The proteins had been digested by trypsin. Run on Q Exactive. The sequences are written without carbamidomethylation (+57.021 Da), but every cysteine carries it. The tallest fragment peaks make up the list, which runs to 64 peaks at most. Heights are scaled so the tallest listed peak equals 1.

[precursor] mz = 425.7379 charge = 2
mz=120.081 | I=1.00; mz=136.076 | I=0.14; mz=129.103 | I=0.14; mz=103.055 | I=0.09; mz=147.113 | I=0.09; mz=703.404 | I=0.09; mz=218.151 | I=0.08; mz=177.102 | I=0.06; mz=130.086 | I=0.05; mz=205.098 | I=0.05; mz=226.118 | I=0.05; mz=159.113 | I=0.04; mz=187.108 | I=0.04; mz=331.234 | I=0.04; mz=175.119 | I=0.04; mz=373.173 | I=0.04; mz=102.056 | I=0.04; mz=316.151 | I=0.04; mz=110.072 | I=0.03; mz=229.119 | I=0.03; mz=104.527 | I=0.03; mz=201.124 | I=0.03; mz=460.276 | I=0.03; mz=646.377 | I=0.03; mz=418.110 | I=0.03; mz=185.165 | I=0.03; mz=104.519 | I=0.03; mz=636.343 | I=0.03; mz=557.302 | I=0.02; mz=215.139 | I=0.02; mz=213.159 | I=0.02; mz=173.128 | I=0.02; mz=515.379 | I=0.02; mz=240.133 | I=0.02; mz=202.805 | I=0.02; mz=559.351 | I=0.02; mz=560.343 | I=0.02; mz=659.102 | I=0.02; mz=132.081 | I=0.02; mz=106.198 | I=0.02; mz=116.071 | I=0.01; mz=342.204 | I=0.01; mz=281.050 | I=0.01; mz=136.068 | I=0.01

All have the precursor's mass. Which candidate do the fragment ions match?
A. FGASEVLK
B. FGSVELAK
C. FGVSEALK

Best fit: B

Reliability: very high, 99%
Labelled peaks: 120.081 is Imm-F, 129.103 is y1-H2O, 147.113 is y1, 703.404 is y7, 218.151 is y2, 177.102 is a2, 130.086 is y1-NH3, 205.098 is b2, 159.113 is SV-CO internal, 187.108 is SV internal, 331.234 is y3, 373.173 is GSVE internal, 102.056 is Imm-E, 316.151 is SVE internal, 229.119 is VE internal, 201.124 is y2-NH3, 460.276 is y4, 646.377 is y6, 559.351 is y5, 342.204 is VEL internal